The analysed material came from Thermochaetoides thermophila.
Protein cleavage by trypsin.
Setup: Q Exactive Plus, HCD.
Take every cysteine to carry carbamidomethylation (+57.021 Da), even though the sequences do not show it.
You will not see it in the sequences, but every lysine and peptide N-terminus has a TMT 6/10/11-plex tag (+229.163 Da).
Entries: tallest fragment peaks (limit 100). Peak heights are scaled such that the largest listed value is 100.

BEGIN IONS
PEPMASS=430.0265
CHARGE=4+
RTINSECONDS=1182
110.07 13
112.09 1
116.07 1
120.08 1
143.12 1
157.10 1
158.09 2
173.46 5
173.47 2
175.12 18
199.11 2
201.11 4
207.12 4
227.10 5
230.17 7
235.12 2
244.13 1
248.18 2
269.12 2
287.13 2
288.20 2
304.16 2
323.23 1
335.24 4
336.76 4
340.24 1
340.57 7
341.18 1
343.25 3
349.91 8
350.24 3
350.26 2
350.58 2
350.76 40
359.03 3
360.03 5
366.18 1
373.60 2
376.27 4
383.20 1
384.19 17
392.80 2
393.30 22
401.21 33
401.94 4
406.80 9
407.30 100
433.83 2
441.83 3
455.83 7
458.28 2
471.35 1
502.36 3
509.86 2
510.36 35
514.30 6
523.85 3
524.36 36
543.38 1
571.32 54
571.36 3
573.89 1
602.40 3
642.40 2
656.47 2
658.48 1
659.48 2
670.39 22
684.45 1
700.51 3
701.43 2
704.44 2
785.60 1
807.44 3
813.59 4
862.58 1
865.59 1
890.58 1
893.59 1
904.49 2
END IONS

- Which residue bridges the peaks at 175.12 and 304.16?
  With a residue mass of 129.04, glutamate (E) matches the gap of 129.04.

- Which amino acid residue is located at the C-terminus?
  Arginine (R)

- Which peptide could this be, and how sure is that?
  LKIPHVGIPER
How sure: confident

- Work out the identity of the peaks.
  175.12 -> y1, 304.16 -> y2, 401.21 -> y3, 201.11 -> y3^2+, 514.30 -> y4, 571.32 -> y5, 670.39 -> y6, 807.44 -> y7, 904.49 -> y8, 343.25 -> b1, 700.51 -> b2, 350.76 -> b2^2+, 813.59 -> b3, 407.30 -> b3^2+, 455.83 -> b4^2+, 524.36 -> b5^2+, 349.91 -> b5^3+, 573.89 -> b6^2+, 602.40 -> b7^2+, 401.94 -> b7^3+, 158.09 -> y1-NH3, 287.13 -> y2-NH3, 383.20 -> y3-H2O, 384.19 -> y3-NH3, 785.60 -> a3, 157.10 -> internal VG, 199.11 -> internal PE-CO, 207.12 -> internal PH-CO, 227.10 -> internal PE, 235.12 -> internal PH, 471.35 -> internal KI, 110.07 -> H immonium, 112.09 -> R-NH3 immonium, 230.17 -> intact tag

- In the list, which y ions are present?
  y1, y2, y3, y4, y5, y6, y7 and y8.

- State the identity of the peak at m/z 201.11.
  Ion: y3^2+. m/z: 201.11. Corresponds to the last 3 residues (PER), charge 2+.